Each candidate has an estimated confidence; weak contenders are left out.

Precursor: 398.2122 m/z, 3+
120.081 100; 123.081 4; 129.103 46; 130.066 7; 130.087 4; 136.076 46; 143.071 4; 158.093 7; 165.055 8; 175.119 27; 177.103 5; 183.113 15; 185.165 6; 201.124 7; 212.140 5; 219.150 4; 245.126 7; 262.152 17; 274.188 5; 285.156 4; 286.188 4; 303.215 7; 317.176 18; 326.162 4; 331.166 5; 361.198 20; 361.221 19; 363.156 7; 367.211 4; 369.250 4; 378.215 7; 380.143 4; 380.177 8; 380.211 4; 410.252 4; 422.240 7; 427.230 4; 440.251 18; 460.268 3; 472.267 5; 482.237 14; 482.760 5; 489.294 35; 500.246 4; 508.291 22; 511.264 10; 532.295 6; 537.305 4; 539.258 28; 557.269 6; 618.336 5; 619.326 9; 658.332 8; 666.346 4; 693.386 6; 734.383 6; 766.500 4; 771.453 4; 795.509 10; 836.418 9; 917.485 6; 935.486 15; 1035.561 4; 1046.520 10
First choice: EVRDGFWRK
Certainty: 99%
Molecular formula: C54H81N17O14 | Calculated mass: 1191.6149 Da | Mass error: -0.1 ppm | Matched intensity: 40% | Cleavages seen: 7 of 8 | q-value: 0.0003 | Observed mass: 1191.615 Da
Ion assignments: 120.08 imm F, 129.10 y1-H2O, 130.09 y1-NH3, 201.12 a2, 286.19 y2-NH3, 303.22 y2, 367.21 b3-H2O, 472.27 y3-NH3, 482.24 b4-H2O, 482.76 y7²⁺, 489.29 y3, 500.25 b4, 532.30 y8²⁺, 539.26 b5-H2O, 557.27 b5, 693.39 y5, 1046.52 b8

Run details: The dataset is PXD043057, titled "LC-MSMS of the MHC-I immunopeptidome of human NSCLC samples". Species: Homo sapiens. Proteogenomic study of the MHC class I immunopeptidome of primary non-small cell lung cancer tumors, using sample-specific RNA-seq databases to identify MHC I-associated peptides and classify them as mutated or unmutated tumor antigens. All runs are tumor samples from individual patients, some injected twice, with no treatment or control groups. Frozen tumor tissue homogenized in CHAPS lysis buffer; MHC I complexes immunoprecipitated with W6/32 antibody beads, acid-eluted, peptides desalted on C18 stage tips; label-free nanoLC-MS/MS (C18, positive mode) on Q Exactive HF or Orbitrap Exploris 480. Sample details: material: lung tumor tissue; clinical group: non-small cell lung carcinoma; extract: MHC class I immunoprecipitation (W6/32), eluted peptides. Which protease was used? None; the peptides were measured undigested.